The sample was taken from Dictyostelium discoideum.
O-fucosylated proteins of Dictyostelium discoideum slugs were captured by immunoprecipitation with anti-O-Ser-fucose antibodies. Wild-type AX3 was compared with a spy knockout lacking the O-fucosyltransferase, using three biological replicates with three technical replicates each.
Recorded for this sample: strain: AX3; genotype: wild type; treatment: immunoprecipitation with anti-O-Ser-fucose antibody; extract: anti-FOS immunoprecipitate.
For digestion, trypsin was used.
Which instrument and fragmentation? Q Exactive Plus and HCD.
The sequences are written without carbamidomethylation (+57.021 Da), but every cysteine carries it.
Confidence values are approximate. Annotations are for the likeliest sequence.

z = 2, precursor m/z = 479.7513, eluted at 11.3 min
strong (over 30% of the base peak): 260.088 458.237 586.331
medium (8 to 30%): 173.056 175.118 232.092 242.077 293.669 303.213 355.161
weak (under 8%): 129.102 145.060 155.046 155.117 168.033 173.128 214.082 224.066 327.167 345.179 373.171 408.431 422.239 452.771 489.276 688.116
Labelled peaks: y2+ +RK (303.213); y4+ +AD (489.276); y5+ +P (586.331); y5++ (293.669); y8++ +GSI (422.239); b2+ +DG (173.056); b3+ +S (260.088); b4+ +I (373.171); y1-H2O+ (129.102); b2-H2O+ (155.046); b3-H2O+ (242.077); b4-H2O+ (355.161); a2+ (145.060); a3+ (232.092); a4+ (345.179)
Matches:
1) DGSIPADRK	0.99
Chemical formula: C39H67N13O15 | Calculated mass: 957.4880 Da | Mass error: +0.1 ppm | Bond coverage: 6 of 8 | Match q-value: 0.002 | Protein match: Tubulin alpha chain (tubA, P32255) | Organism: Dictyostelium discoideum